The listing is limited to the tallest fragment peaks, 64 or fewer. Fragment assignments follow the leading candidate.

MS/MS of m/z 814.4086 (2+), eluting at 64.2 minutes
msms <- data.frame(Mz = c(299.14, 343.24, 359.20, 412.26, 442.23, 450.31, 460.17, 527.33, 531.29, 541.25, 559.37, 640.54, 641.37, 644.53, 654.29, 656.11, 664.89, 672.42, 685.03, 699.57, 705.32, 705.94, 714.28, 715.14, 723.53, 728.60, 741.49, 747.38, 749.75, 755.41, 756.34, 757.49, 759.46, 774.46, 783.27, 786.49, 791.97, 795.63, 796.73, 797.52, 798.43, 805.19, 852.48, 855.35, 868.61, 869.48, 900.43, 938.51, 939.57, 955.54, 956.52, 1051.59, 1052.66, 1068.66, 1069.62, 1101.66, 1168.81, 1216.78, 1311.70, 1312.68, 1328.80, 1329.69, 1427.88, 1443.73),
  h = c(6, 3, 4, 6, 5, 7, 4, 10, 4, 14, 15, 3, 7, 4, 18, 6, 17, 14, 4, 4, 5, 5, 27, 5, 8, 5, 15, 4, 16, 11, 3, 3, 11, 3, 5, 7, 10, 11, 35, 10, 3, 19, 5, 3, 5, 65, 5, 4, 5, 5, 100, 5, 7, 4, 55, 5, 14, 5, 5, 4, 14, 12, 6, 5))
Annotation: 299.14 y2 +NR(+10) | 412.26 y3 +I | 527.33 y4 +D | 641.37 y5 +N | 755.41 y6 +N | 869.48 y8 +GG | 956.52 y9 +S | 1069.62 y10 +I | 1168.81 y11 +V | 1328.80 y12 +C(cam) | 664.89 y12^2 | 1427.88 y13 +V | 714.28 y13^2 | 460.17 b4 | 559.37 b5 +V | 672.42 b6 +I | 759.46 b7 +S | 1101.66 b11 | 1443.73 b14 +DIN | 852.48 y8-NH3 | 938.51 y9-H2O | 939.57 y9-NH3 | 1051.59 y10-H2O | 1052.66 y10-NH3 | 442.23 b4-H2O | 541.25 b5-H2O | 654.29 b6-H2O | 741.49 b7-H2O | 531.29 a5 | 644.53 a6 | 756.34 y6 13C
Proposed sequence: TVVC(cam)VISGGNNDINR(+10) 99%
Mods: carbamidomethylation on C4 and a heavy SILAC label on R15
Formula: C59[13C]6H112N18[15N]4O24S
Calculated mass: 1626.8023 Da
Mass error: +0.2 ppm
Bonds covered: 12 of 14
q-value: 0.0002
Organism: Staphylococcus aureus
Residues whose order the peaks leave open: T1-V2

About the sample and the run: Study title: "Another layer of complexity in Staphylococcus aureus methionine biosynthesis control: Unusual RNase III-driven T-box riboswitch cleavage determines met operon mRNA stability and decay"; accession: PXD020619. This one is from Staphylococcus aureus subsp. aureus str. Newman. Proteins were cut into peptides with trypsin. Which fragmentation method? CID. Fragment tolerance: 0.5 m/z.